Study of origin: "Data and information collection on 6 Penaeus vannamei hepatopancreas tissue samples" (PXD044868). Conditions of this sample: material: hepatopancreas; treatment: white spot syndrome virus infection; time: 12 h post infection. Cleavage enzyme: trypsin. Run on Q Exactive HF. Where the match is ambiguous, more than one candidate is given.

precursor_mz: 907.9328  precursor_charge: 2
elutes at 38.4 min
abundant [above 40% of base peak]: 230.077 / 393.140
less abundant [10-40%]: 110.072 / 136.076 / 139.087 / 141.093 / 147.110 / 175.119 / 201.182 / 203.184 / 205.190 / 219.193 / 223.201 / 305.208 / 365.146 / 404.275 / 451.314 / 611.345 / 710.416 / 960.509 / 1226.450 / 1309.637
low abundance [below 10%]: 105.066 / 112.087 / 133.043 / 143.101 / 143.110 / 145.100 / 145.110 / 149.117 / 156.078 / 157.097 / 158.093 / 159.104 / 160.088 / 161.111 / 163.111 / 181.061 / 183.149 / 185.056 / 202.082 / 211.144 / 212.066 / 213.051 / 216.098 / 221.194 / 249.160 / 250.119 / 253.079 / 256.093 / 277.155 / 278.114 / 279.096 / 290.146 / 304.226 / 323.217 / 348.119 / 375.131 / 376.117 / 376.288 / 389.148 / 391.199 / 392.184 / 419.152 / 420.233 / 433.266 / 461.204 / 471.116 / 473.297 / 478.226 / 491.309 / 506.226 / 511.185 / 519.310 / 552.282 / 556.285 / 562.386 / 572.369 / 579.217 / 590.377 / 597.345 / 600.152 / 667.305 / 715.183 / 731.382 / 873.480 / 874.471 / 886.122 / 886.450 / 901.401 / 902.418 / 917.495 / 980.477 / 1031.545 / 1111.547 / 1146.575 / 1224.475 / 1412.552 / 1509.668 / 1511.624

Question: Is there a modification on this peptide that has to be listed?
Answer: Yes. Modification(s): carbamidomethylation on C11 and an iTRAQ 8-plex tag on K12.

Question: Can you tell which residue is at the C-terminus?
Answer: Lysine, i.e. K.

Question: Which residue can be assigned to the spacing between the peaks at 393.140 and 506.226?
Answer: The peaks are 113.086 apart, matching leucine or isoleucine (L/I) with residue mass 113.084.

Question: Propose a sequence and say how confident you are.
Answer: DNYIYDASYVC[Carbamidomethyl]K[iTRAQ8plex] [0.99]

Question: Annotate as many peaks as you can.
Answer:
b2	230.077
b3	393.140
imm(Y)	136.076
y2	611.345
y1	451.314
y3	710.416
a3	365.146
y8	1309.637
y5	960.509
y7	1146.575
internal YI-CO	249.160
y4	873.480
y6	1031.545
b4	506.226
b2-H2O	212.066
a2	202.082
b2-NH3	213.051
internal YI	277.155
internal YD	279.096
b3-H2O	375.131
imm(C(cam))	133.043
a4	478.226
internal IYD	392.184
internal NY	278.114
b3-NH3	376.117
internal NY-CO	250.119
internal NYI	391.199

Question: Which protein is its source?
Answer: Uncharacterized protein (C7M84_024342, A0A3R7QXX3), residues 122 to 133.

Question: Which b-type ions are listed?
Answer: b2, b3 and b4.